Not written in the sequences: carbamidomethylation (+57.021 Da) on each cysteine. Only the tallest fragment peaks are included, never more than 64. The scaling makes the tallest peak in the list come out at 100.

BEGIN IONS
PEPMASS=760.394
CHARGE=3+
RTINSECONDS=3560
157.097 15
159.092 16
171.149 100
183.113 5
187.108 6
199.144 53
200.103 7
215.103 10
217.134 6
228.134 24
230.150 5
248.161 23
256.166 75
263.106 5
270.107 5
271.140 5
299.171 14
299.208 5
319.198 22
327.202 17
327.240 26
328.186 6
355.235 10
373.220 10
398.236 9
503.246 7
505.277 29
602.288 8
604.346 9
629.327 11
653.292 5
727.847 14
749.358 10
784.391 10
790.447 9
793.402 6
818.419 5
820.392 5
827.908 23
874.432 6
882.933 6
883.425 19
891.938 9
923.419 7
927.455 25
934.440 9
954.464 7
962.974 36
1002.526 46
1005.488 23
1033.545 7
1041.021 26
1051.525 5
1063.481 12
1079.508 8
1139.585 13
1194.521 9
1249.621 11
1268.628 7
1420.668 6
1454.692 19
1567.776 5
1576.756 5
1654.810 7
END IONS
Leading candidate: VVGVAAQSLGEEHPDSVVWATK (firm, 99%)
Modified residues: none
Calculated mass: 2278.1594 Da
Share of listed intensity explained: 77%
Cleavages seen: 17 of 21
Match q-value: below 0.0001
Species: Myxococcus xanthus
Order not fixed by the main ion series: G10-E11, P14-D15, T21-K22
Annotation:
| m/z | ion |
|---|---|
| 157.097 | VG internal |
| 159.092 | imm W |
| 171.149 | a2 |
| 187.108 | SV internal |
| 199.144 | b2 |
| 200.103 | AQ internal |
| 228.134 | GVA internal |
| 230.150 | y2-H2O |
| 248.161 | y2 |
| 256.166 | b3 |
| 271.140 | AAQ internal |
| 299.171 | GVAA internal |
| 319.198 | y3 |
| 327.202 | VGVA internal |
| 327.240 | a4 |
| 355.235 | b4 |
| 505.277 | y4 |
| 604.346 | y5 |
| 727.847 | y13^2 |
| 784.391 | y14^2 |
| 790.447 | y7 |
| 827.908 | y15^2 |
| 882.933 | y16-H2O^2 |
| 883.425 | y16-NH3^2 |
| 891.938 | y16^2 |
| 927.455 | y17^2 |
| 954.464 | y18-NH3^2 |
| 962.974 | y18^2 |
| 1002.526 | y9 |
| 1041.021 | y20^2 |
| 1139.585 | y10 |
| 1268.628 | y11 |
| 1454.692 | y13 |
| 1567.776 | y14 |
| 1576.756 | b16 |
| 1654.810 | y15 |

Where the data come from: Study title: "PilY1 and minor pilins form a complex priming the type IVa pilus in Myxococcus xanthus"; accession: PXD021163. The sample comes from Myxococcus xanthus DK 1622. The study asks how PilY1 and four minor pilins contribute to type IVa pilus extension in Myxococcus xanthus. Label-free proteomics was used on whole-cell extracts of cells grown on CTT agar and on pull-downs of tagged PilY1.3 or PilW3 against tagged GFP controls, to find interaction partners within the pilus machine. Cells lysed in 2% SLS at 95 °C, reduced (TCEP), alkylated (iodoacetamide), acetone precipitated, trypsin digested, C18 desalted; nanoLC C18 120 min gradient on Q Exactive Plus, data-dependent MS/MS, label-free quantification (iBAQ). Conditions of this sample: strain: DK1622 derivative. Digestion enzyme: trypsin.